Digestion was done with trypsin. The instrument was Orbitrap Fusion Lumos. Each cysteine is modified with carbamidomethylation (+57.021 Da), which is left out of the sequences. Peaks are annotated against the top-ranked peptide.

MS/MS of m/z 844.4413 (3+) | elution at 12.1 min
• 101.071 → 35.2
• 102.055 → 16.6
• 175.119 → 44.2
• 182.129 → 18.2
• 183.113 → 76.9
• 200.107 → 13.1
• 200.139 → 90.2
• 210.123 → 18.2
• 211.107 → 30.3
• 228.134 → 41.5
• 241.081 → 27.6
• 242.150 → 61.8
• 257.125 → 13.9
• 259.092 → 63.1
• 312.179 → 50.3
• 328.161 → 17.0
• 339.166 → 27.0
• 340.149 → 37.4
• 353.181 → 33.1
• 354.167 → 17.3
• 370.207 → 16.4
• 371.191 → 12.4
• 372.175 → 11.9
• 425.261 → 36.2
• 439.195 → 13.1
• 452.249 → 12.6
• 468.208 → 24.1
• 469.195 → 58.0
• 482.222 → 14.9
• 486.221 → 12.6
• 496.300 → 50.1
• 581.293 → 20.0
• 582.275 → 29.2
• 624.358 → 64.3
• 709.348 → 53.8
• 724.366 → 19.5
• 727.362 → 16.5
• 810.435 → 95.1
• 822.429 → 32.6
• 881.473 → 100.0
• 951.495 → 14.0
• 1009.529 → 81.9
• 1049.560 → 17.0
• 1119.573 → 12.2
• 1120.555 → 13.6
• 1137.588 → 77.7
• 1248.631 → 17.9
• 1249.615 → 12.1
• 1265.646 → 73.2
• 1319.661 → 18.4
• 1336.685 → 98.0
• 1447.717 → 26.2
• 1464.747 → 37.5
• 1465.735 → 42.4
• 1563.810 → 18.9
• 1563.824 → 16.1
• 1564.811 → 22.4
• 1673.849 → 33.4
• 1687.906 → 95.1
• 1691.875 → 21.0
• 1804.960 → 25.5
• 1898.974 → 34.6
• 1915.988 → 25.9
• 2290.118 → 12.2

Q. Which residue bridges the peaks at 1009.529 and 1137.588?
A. Observed difference: 128.059. Matching residue: glutamine (Q). Residue mass: 128.059.

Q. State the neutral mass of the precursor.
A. 2530.302 Da, calculated as (m/z − 1.00728) × 3.

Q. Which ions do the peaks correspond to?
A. 175.119 (y1), 312.179 (y2), 425.261 (y3), 496.300 (y4), 624.358 (y5), 810.435 (y6), 881.473 (y7), 1009.529 (y8), 1137.588 (y9), 1265.646 (y10), 1336.685 (y11), 1464.747 (y12), 1563.810 (y13), 1691.875 (y14), 1804.960 (y15), 228.134 (b2), 486.221 (b4), 727.362 (b6), 1120.555 (y9-NH3), 1248.631 (y10-NH3), 1319.661 (y11-NH3), 1447.717 (y12-NH3), 724.366 (y12-NH3(2+)), 1915.988 (y16-NH3), 210.123 (b2-H2O), 211.107 (b2-NH3), 339.166 (b3-H2O), 340.149 (b3-NH3), 468.208 (b4-H2O), 469.195 (b4-NH3), 581.293 (b5-H2O), 582.275 (b5-NH3), 709.348 (b6-H2O), 822.429 (b7-H2O), 1049.560 (b9-H2O), 101.071 (a1), 200.139 (a2), 241.081 (internal EE-H2O), 242.150 (internal LQ), 257.125 (internal QQ), 259.092 (internal EE), 328.161 (internal QAQ), 353.181 (internal ELQ-H2O), 354.167 (internal EEL-H2O), 370.207 (internal QLQ), 371.191 (internal ELQ), 372.175 (internal EEL), 102.055 (imm(E)), 1564.811 (y13+i)

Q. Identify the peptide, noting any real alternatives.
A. QVEELQLQVQAQQQAWQALHR
Confidence: 0.99

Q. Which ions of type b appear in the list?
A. b2, b4 and b6.

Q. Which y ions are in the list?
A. y1, y2, y3, y4, y5, y6, y7, y8, y9, y10, y11, y12, y13, y14 and y15.